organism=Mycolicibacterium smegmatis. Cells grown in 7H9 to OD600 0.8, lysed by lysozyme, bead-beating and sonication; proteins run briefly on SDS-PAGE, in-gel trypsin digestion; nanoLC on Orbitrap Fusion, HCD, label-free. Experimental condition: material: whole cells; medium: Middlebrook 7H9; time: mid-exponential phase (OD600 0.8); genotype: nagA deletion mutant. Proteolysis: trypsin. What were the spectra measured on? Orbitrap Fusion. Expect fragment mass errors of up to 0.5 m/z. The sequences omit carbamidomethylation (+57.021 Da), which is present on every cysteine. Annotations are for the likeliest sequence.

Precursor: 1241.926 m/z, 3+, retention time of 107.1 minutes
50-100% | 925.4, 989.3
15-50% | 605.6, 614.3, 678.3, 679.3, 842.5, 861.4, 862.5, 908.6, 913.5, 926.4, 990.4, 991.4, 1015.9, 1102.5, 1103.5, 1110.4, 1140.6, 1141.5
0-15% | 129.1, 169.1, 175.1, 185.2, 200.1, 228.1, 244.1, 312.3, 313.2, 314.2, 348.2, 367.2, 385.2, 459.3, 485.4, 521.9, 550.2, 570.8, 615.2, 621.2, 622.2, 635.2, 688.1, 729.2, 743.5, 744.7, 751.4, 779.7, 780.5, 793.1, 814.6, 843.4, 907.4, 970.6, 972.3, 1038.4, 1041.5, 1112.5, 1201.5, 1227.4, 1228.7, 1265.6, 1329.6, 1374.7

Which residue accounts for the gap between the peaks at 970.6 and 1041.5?
A residue mass of 71.0, that of alanine (A), matches the observed gap of 70.9.

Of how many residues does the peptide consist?
Peptide length = 38 residues.

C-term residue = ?
Histidine (H).

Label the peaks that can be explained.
[(621.2, "y6"), (678.3, "y7"), (989.3, "y10"), (1102.5, "y11"), (1201.5, "y12"), (1329.6, "y14"), (313.2, "b3"), (614.3, "b6"), (743.5, "b7"), (842.5, "b8"), (913.5, "b9"), (970.6, "b10"), (1041.5, "b11"), (1140.6, "b12"), (570.8, "b12++"), (1374.7, "b14"), (688.1, "b14++"), (744.7, "b15++"), (129.1, "a1 or b2++"), (843.4, "b8 iso1"), (990.4, "y10 iso1"), (1103.5, "y11 iso1"), (1141.5, "b12 iso1")]

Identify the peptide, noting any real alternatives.
1. RVGTAEEVAGAVSFLASEDASYIAGAVIPVDGGM[Oxidation]GM[Oxidation]GH	99%

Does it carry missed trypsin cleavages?
Missed cleavage count: 1; located after R1.